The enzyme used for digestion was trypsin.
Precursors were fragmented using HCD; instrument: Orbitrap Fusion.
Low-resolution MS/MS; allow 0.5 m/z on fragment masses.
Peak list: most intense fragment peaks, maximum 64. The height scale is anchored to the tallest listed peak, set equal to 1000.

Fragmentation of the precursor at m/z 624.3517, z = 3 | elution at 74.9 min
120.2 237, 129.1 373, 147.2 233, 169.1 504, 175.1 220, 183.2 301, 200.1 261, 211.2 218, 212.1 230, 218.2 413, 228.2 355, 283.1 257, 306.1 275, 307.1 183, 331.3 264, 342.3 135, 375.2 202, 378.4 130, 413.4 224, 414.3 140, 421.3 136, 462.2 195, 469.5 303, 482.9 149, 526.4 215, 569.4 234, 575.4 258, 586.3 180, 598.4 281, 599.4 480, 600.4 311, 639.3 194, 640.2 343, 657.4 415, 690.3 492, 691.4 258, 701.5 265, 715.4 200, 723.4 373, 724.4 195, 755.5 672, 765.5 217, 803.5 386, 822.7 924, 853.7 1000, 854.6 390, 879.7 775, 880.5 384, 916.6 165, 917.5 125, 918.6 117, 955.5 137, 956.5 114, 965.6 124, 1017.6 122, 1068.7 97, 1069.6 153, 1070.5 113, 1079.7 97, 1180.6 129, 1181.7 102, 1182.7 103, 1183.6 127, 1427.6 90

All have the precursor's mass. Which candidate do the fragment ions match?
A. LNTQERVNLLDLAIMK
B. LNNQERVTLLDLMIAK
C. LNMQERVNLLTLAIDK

Option B. Matched fragment ions of the b and y series: 14 for A, 22 for B and 5 for C.

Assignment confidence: 0.99
Explained peaks:
- y1-H2O, 129.1
- y1, 147.2
- a2 or y2-H2O, 200.1
- b2-NH3, 211.2
- y2, 218.2
- b2, 228.2
- y3, 331.3
- b3, 342.3
- b6++, 378.4
- y4 or y12-H2O+++, 462.2
- b8-H2O++, 469.5
- y5, 575.4
- b5, 599.4
- y6, 690.3
- y6 isotope, 691.4
- y12++, 701.5
- b6, 755.5
- y13++, 765.5
- y7, 803.5
- y14++, 822.7
- y15++, 879.7
- y8, 916.6
- b8, 955.5
- y9, 1017.6
- b9, 1068.7